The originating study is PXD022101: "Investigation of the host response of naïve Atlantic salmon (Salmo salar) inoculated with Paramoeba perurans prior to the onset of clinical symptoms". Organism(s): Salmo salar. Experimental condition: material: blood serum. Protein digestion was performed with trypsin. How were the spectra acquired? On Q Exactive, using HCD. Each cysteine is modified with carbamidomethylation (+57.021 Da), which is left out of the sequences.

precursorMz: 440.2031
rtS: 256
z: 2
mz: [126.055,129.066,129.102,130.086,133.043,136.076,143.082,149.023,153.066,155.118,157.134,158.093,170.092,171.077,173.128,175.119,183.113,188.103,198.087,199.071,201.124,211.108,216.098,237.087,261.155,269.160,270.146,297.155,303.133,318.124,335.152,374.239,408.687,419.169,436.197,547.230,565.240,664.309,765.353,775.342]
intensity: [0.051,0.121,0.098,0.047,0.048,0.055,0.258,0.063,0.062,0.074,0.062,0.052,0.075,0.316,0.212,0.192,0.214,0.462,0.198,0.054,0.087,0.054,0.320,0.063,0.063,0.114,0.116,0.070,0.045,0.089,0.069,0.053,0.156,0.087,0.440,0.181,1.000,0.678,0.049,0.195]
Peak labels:
m/z 175.119: y1
m/z 335.152: y2
m/z 436.197: y3
m/z 565.240: y4
m/z 664.309: y5
m/z 765.353: y6
m/z 216.098: b2
m/z 158.093: y1-NH3
m/z 318.124: y2-NH3
m/z 419.169: y3-NH3
m/z 547.230: y4-H2O
m/z 198.087: b2-H2O
m/z 199.071: b2-NH3
m/z 297.155: b3-H2O
m/z 188.103: a2
m/z 173.128: int TV-CO
m/z 183.113: int TV-H2O
m/z 201.124: int TV
m/z 133.043: immonium C(cam)
Match: NTVETCR (99%)
Modified residues: only the fixed ones | Bond coverage: 6 of 6 | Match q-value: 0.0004 | Measured neutral mass: 878.392 Da